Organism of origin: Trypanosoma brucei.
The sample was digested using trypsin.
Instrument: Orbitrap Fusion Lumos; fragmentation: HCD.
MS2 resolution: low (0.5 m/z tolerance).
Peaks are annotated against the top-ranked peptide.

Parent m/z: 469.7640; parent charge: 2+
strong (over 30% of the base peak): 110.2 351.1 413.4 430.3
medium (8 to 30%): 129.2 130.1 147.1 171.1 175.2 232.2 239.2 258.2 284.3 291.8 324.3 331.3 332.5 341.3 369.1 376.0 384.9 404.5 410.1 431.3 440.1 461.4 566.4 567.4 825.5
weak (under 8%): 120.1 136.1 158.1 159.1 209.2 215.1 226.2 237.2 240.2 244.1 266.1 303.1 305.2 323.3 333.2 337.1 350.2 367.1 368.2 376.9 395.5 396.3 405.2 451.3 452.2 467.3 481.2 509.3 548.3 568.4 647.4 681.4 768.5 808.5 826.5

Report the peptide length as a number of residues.
The peptide has 9 residues.

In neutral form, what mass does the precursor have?
Taking the proton mass 1.00728 off the m/z and then multiplying by 2 gives 937.513 Da.

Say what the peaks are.
y1 (175.2), y2 (232.2), y3 (331.3), y4 (430.3), y5 (567.4), y5^2 (284.3), y6 (681.4), y6^2 (341.3), y7 (768.5), y7^2 (384.9), y8 (825.5), y8^2 (413.4), b2 (171.1), b3 (258.2), b5 (509.3), y1-NH3 (158.1), y2-NH3 (215.1), y8-NH3 (808.5), H immonium (110.2), y4 isotope (431.3), y5 isotope (568.4), y8 isotope (826.5)

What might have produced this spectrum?
LGSNHVVGR
Estimated probability: 99%

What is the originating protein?
Right handed beta helix domain-containing protein (Tb03.27C5.540, Q57ZK8), residues 252 to 260.

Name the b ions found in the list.
b2, b3 and b5.